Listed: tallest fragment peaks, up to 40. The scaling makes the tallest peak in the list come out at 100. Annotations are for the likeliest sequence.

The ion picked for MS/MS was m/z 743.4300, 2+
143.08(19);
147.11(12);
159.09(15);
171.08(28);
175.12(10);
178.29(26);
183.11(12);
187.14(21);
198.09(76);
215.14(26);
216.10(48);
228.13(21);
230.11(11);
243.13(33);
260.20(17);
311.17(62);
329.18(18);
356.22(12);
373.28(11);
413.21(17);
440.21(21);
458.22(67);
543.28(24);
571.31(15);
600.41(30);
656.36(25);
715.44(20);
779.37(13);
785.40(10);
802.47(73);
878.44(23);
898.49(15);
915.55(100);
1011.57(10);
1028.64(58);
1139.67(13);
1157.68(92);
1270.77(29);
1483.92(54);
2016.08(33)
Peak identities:
147.11,y1
187.14,internal TI-28
198.09,b2-18
215.14,internal TI
216.10,b2
228.13,internal VQ
243.13,internal IE
260.20,y2
311.17,b3-18
329.18,b3
356.22,internal IEI
373.28,y3
440.21,b4-18
458.22,b4
571.31,b5
600.41,y5
715.44,y6
802.47,y7
915.55,y8
1028.64,y9
1139.67,y10-18
1157.68,y10
1270.77,y11
ID: [Carbamidomethyl]-GTIEILSDVQLIK
Assignment confidence: 0.70
Next best: other (confidence 0.30)

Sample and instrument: Material from Mus musculus was analysed. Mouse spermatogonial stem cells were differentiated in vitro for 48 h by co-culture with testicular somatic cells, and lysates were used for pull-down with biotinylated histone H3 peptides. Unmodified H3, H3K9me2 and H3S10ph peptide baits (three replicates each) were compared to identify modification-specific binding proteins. Sample details: strain: EGFP-SSC cell line; material: spermatogonial stem cell lysate; treatment: H3S10ph peptide bait; time: 48 h differentiation co-culture; extract: biotin-streptavidin peptide pull-down, on-bead digest. The proteins underwent trypsin digestion. The data come from Orbitrap Fusion Lumos. Fragments with a clear isotope pattern were recalculated as singly charged ions.